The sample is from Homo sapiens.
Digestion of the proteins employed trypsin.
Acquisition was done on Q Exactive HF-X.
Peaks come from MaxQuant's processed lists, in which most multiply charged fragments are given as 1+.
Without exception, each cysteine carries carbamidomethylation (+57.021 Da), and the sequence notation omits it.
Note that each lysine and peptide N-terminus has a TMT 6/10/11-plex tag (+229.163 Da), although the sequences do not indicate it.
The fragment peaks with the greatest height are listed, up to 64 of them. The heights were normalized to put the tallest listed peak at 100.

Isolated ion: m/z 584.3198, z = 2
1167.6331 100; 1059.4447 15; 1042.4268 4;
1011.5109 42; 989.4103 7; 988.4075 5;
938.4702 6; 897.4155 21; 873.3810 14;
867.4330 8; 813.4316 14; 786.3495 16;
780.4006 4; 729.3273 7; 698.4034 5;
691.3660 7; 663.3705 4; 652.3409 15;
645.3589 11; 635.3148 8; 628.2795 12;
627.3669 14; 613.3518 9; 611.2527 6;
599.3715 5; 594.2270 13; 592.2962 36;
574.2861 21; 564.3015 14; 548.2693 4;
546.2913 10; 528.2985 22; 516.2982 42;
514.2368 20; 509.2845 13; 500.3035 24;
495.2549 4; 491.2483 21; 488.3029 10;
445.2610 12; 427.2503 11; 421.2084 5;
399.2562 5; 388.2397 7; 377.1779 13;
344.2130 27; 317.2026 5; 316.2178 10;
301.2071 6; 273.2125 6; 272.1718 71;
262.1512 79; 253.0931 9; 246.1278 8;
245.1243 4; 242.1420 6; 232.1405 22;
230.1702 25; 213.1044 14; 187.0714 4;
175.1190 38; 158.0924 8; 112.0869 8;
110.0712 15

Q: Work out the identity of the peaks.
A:
  175.1190 y1
  232.1405 y2
  652.3409 y6
  780.4006 y8
  867.4330 y9
  301.2071 b1
  388.2397 b2
  445.2610 b3
  516.2982 b4
  613.3518 b5
  158.0924 y1-NH3
  635.3148 y6-NH3
  427.2503 b3-H2O
  273.2125 a1
  488.3029 a4
  1167.6331 parent
  112.0869 imm(R-NH3)
  230.1702 tag ion

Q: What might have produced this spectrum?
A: ASGAPPPEGR
Chance of being right: 99%
Also possible: none in contention

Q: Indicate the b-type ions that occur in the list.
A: b1, b2, b3, b4 and b5.